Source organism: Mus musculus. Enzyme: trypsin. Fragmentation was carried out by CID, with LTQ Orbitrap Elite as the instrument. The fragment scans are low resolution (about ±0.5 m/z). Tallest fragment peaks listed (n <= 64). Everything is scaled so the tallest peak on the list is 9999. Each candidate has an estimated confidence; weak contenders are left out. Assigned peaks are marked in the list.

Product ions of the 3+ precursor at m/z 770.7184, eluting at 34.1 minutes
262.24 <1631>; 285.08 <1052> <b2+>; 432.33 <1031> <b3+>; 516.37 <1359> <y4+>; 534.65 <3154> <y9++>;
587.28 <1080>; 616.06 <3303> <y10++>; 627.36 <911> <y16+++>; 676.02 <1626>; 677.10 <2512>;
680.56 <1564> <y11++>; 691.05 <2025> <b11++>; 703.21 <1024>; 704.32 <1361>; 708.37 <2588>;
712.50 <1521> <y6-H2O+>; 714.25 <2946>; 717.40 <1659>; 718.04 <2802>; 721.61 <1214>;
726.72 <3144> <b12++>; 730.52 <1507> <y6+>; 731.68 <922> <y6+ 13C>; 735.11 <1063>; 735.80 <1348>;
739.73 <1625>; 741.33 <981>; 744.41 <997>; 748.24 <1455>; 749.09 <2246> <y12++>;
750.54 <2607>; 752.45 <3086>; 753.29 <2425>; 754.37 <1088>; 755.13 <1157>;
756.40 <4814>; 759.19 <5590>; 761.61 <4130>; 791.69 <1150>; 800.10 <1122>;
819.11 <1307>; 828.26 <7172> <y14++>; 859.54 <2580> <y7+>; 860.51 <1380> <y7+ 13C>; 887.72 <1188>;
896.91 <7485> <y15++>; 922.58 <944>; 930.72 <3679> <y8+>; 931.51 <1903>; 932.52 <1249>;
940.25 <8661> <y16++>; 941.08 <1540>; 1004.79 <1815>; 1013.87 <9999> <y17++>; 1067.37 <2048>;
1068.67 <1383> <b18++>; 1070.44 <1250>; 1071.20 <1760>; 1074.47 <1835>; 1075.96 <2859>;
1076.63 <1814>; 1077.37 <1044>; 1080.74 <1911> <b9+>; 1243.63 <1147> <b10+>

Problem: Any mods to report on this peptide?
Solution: Yes, the peptide bears carbamidomethylation on the N-terminus.

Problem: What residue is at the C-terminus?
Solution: R = arginine.

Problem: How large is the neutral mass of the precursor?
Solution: Mass (neutral) 2309.133 Da, computed as (m/z − 1.00728) × 3.

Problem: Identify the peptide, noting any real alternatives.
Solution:
* [Carbamidomethyl]-LNFSHGTHEYHAETIKNVR, fairly confident